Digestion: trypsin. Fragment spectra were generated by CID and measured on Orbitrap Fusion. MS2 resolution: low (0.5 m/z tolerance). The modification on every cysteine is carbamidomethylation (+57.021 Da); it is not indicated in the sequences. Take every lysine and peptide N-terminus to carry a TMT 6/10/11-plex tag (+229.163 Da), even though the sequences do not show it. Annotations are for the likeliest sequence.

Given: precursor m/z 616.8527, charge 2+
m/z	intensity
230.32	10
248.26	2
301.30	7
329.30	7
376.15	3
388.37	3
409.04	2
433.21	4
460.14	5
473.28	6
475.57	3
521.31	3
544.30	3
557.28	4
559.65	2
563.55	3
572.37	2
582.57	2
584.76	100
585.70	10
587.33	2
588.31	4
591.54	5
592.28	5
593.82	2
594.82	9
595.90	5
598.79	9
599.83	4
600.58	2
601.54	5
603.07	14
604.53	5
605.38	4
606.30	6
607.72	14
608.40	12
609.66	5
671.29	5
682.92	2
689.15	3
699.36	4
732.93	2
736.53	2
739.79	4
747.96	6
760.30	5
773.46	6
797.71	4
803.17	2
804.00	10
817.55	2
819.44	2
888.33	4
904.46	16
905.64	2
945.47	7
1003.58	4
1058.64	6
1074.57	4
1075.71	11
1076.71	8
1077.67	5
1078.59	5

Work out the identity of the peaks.
mz,ion
301.30,a1
329.30,b1
473.28,y5
544.30,y6
588.31,b3
607.72,precursor-H2O^2+
671.29,b4-H2O
773.46,y8
817.55,b6
904.46,y9
905.64,y9 13C
945.47,b8
1058.64,b9

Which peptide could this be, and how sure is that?
VMQTAGAGIR (prob. 0.99)